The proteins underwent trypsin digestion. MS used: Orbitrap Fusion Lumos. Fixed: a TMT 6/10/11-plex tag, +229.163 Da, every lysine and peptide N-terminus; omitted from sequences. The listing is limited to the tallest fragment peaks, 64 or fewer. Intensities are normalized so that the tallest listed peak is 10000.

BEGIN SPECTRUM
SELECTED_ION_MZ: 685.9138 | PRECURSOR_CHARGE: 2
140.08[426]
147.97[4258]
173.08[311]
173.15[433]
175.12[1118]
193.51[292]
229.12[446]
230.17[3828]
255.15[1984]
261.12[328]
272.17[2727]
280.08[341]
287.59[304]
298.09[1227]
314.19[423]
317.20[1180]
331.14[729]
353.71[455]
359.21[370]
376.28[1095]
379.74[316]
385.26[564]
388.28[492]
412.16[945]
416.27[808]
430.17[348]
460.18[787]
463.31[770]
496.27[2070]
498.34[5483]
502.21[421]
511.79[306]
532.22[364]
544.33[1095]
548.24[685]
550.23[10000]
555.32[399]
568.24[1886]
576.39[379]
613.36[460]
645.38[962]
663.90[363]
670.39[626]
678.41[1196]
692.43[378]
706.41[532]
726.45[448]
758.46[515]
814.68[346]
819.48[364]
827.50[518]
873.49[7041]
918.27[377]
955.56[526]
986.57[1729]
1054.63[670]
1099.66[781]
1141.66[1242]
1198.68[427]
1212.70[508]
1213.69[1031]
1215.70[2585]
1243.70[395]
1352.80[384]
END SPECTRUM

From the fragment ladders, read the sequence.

The 2+ precursor ion, m/z 685.9138, has neutral mass 1369.813 Da.

Series: y; read from: C-terminus; start: water plus a proton (19.018):
y1 175.12: +156.10 = R
y2 272.17: +97.05 = P
y3 385.26: +113.09 = L/I
y4 498.34: +113.08 = L/I
y5 613.36: +115.02 = D
y6 726.45: +113.09 = L/I
y7 827.50: +101.05 = T
y8 955.56: +128.06 = Q
y9 1054.63: +99.07 = V
Gap between the last y ion and the whole peptide (MH+): 316.19 = S with the terminal +229.16

Take a proton (1.007) as the start and read the b series from the N-terminus:
b1 317.20: +316.19 = S with the terminal +229.16
b2 416.27: +99.07 = V
b3 544.33: +128.06 = Q
b4 645.38: +101.05 = T
b5 758.46: +113.08 = L/I
b6 873.49: +115.03 = D
b7 986.57: +113.08 = L/I
b8 1099.66: +113.09 = L/I
What is left from the last b ion to MH+ less water: 253.15 = possibly P + R (order not shown)

The match is SVQTLDIIPR (calculated mass 1369.813 Da). Caveat: nothing in these steps tells L from I.

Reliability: 99%
Fragment assignments: 175.12 is y1, 230.17 is intact tag, 255.15 is y2-NH3, 272.17 is y2, 317.20 is b1, 385.26 is y3, 388.28 is a2, 416.27 is b2, 498.34 is y4, 544.33 is b3, 613.36 is y5, 645.38 is b4, 726.45 is y6, 758.46 is b5, 827.50 is y7, 873.49 is b6, 955.56 is y8, 986.57 is b7, 1054.63 is y9, 1099.66 is b8